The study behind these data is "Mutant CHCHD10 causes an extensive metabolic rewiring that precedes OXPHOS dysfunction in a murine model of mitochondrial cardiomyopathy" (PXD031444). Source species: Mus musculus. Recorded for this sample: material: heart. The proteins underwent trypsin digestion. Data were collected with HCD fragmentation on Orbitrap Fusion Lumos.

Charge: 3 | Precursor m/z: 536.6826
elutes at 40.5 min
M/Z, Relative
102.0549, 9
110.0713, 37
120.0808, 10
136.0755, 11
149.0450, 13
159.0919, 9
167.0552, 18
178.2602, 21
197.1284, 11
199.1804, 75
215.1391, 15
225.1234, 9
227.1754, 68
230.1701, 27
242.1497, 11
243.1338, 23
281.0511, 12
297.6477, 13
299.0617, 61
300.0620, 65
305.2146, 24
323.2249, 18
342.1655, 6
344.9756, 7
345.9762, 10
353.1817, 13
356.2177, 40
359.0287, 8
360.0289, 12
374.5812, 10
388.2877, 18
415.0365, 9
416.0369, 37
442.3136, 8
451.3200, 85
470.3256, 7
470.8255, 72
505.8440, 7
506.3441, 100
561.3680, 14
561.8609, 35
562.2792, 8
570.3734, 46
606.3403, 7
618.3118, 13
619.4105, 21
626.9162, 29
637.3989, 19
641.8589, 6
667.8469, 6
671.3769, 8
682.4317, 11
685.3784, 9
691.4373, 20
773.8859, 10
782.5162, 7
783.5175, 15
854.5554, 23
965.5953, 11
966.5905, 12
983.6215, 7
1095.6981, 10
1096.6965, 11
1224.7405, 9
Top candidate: LLELQAGK[TMTpro]K[TMTpro] (prob. 0.99)
Theoretical neutral mass: 1607.0267 Da
Mass error: -0.5 ppm
Matched intensity: 50%
Bonds covered: 7 of 8
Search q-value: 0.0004
From protein: Glucosidase 2 subunit beta (Prkcsh, O08795)
Protein positions: 159-167
Measured neutral mass: 1607.026 Da
Residues the ladder does not order: none
Annotation: 506.34 y4++ | 451.32 y1+ | 199.18 a2+ | 470.83 y3++ | 227.18 b2+ | 570.37 y5++ | 356.22 b3+ | 561.86 y5-NH3++ | 626.92 y6++ | 305.21 intact tag | 243.13 internal-LE | 691.44 y7++ | 215.14 internal-LE-CO | 561.37 internal-AGK[TMTpro] | 242.15 internal-LQ | 682.43 y7-H2O++ | 225.12 internal-LE-H2O | 102.05 immonium E | 442.31 y2++